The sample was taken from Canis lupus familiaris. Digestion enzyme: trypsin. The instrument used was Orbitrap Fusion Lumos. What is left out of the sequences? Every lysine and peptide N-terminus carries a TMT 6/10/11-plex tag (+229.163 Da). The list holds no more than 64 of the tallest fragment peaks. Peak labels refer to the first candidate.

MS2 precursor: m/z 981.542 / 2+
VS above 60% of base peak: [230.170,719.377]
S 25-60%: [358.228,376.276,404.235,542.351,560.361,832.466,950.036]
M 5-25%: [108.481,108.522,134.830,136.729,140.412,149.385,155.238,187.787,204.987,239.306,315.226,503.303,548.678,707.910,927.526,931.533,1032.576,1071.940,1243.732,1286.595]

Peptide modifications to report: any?
No.

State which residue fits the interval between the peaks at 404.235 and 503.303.
The gap is 99.068, which matches valine (V), residue mass 99.068.

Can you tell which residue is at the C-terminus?
Lysine, K.

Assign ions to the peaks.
{"whole tag": 230.170, "y1": 376.276, "b2": 404.235, "b3": 503.303, "y3-H2O": 542.351, "y3": 560.361, "b5": 719.377, "b6": 832.466, "b7": 931.533, "y10": 1243.732}

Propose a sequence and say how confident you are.
SSVTDLVAQNGTPSK
Confidence in the match: 90%

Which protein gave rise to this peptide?
DENN domain-containing protein 3 (A0A8C0QMA5), residues 1060 to 1074; number of other genes with the same peptide: 4.